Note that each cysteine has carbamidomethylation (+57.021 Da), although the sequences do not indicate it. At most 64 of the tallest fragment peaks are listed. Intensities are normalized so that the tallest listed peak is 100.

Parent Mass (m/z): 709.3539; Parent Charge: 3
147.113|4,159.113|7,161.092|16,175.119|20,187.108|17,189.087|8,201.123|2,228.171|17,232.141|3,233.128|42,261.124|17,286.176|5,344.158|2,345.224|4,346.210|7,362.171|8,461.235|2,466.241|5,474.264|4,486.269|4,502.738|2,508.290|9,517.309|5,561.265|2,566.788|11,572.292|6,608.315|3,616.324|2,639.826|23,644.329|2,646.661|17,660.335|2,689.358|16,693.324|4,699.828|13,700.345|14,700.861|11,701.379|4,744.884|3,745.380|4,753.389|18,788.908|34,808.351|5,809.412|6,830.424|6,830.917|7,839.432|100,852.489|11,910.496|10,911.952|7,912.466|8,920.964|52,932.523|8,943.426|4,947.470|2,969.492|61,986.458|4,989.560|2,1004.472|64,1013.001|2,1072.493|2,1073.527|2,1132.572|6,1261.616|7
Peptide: TSPYTAQVPTRDYELAGTR, 99%
Modifications: none | Molecular formula: C92H144N26O32 | Calculated monoisotopic mass: 2125.0440 Da | Precursor mass error: -1.9 ppm | Bonds covered: 11 of 18 | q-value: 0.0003 | Protein match: Uncharacterized protein (FRAAL0696, Q0RST9) | Protein positions: 30-48 | Species: Frankia alni | Residues whose order the peaks leave open: P9-D12, Y13-E14, L15-T18
Marked peaks:
y15++: 839.432
y17++: 969.492
y16++: 920.964
internal-PY-CO: 233.128
y14++: 788.908
y11++: 639.826
y1: 175.119
y13++: 753.389
y17+++: 646.661
internal-PY: 261.124
y12++: 689.358
a2: 161.092
b2: 189.087
internal-PYT: 362.171
y16-H2O++: 911.952
y15-NH3++: 830.917
y11-NH3: 1261.616
y7: 809.412
y15-H2O++: 830.424
y5: 517.309
internal-PYTAQV: 660.335
y18++: 1013.001
internal-PYT-H2O: 344.158
internal-PYTAQ: 561.265

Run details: The sample is from Frankia alni ACN14a. Experimental condition: strain: ACN14a. Protein cleavage by trypsin. Acquisition was done on Q Exactive.